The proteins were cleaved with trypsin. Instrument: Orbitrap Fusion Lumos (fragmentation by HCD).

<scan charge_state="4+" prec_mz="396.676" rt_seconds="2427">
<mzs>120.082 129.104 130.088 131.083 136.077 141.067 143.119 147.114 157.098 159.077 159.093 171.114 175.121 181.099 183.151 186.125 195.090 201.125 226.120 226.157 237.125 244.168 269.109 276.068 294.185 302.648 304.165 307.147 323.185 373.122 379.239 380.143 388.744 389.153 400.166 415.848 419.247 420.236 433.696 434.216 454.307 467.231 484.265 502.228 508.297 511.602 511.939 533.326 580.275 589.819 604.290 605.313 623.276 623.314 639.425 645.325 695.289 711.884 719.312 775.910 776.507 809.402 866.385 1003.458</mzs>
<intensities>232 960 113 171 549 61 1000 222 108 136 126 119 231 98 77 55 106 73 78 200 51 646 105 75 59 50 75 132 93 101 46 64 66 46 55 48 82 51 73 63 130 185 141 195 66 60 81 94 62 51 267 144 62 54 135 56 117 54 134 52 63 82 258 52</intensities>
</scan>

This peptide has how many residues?
The peptide has 12 residues.

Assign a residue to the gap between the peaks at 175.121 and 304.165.
Gap 129.044: glutamate (E), residue mass 129.043.

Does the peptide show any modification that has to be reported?
No modifications to list.

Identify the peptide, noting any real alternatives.
GTYQMHFDHYER, probability 99%

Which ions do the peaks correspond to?
175.121 y1, 304.165 y2, 467.231 y3, 604.290 y4, 302.648 y4(2+), 719.312 y5, 866.385 y6, 433.696 y6(2+), 1003.458 y7, 502.228 y7(2+), 159.077 b2, 141.067 b2-H2O, 131.083 a2, 400.166 int. HFD, 120.082 F immonium, 136.077 Y immonium

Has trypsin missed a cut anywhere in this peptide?
None present.

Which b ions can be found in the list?
b2.

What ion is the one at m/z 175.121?
m/z 175.121 is assigned as y1, that is, the last residue (R), charge 1+.